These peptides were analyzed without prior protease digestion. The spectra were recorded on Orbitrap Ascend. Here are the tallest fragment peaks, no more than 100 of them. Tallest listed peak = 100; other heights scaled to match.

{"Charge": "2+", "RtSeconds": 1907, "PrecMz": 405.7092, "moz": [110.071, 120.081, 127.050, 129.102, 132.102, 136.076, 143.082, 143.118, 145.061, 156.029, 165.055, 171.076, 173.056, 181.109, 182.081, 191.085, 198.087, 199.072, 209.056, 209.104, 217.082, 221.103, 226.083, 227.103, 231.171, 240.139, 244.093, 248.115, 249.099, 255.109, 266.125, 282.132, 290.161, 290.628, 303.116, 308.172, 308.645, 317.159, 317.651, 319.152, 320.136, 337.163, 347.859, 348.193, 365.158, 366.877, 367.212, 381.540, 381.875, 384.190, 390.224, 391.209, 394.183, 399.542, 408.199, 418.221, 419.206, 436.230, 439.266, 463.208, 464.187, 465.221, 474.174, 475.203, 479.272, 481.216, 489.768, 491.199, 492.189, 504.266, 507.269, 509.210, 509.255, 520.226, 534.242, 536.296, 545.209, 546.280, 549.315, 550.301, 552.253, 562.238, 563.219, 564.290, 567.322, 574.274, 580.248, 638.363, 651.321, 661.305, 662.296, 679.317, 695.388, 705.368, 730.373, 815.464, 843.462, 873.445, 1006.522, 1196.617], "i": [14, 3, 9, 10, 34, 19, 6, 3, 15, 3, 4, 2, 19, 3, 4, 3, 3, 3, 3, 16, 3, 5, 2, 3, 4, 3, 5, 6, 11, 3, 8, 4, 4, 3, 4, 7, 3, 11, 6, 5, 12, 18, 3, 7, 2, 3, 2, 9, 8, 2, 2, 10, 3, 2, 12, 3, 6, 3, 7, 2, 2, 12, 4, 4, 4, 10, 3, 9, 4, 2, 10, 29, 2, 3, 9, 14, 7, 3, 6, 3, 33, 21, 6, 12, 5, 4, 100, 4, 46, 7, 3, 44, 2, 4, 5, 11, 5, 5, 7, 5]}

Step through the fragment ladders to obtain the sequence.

The precursor m/z of 405.7092 at charge 2+ translates to a neutral mass of 809.404 Da.

We read the y series from the C-terminus, starting from water plus a proton (19.018):
y1 132.102: +113.084 = L/I
y2 231.171: +99.069 = V
y4 439.266: +208.095 = a mass that would fit A + H
y5 567.322: +128.056 = Q
y6 638.363: +71.041 = A
y7 695.388: +57.025 = G
Remaining mass between the last y ion and MH+: 115.02 = D

b series read N-terminus first; origin at a proton (1.007):
b2 173.056: +172.049 = a mass that would fit D + G
b3 244.093: +71.037 = A
b5 509.210: +265.117 = a mass that would fit H + Q
b6 580.248: +71.038 = A
b7 679.317: +99.069 = V
Whole peptide (MH+, less water) minus the last b ion: 113.08 = L/I

From b 509.210, y 439.266 and the neutral mass: 137.06 = H

The matched sequence, DGAQHAVL, has a theoretical mass of 809.403 Da. The ladders do not distinguish L from I.

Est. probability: 99%
Labelled peaks: y1 = 132.102; y2 = 231.171; y4 = 439.266; y5 = 567.322; y6 = 638.363; y7 = 695.388; y7^2+ = 348.193; b2 = 173.056; b3 = 244.093; b5 = 509.210; b5^2+ = 255.109; b6 = 580.248; b6^2+ = 290.628; b7 = 679.317; y5-NH3 = 550.301; b3-H2O = 226.083; b5-H2O = 491.199; b5-NH3 = 492.189; b6-H2O = 562.238; b6-NH3 = 563.219; b7-H2O = 661.305; b7-NH3 = 662.296; a2 = 145.061; a5 = 481.216; a6 = 552.253; a7 = 651.321; int(HA-CO) = 181.109; int(HA) = 209.104; int(QH) = 266.125; int(HAV) = 308.172; int(AQH) = 337.163; int(GAQH) = 394.183; int(AQHA) = 408.199; int(QHAV) = 436.230; Imm-H = 110.071